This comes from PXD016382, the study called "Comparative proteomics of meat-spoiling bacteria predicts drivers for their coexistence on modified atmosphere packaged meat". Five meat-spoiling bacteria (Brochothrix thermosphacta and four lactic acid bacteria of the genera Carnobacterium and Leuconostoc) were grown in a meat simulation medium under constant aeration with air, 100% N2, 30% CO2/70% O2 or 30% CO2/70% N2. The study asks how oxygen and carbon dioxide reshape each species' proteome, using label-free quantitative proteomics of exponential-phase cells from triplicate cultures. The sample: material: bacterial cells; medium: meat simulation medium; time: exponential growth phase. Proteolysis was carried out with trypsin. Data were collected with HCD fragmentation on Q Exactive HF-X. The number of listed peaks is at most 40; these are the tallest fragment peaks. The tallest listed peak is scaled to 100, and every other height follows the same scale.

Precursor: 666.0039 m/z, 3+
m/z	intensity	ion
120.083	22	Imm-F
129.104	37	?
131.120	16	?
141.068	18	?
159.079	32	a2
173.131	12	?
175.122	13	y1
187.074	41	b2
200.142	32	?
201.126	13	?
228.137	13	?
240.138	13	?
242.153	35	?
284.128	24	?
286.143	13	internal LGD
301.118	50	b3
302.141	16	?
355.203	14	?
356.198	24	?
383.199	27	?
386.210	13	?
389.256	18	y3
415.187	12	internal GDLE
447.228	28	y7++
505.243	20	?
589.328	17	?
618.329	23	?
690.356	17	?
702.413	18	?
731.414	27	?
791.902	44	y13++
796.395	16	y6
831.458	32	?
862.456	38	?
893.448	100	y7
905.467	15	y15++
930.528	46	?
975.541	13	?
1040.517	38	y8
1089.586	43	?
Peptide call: GENLGDLEKFPEYDTLR
Conf.: secure
Monoisotopic mass: 1994.9585 Da | Precursor mass error: +15.7 ppm | Intensity explained: 42% | Backbone bonds with an ion: 8 of 16 | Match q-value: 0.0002 | Source protein: Serine--tRNA ligase (serS, A0A1D2L135) | Location: 22-38 | Measured neutral mass: 1994.990 Da | Residues the ladder does not order: G1-E2, G5-K9, E12-D14, T15-L16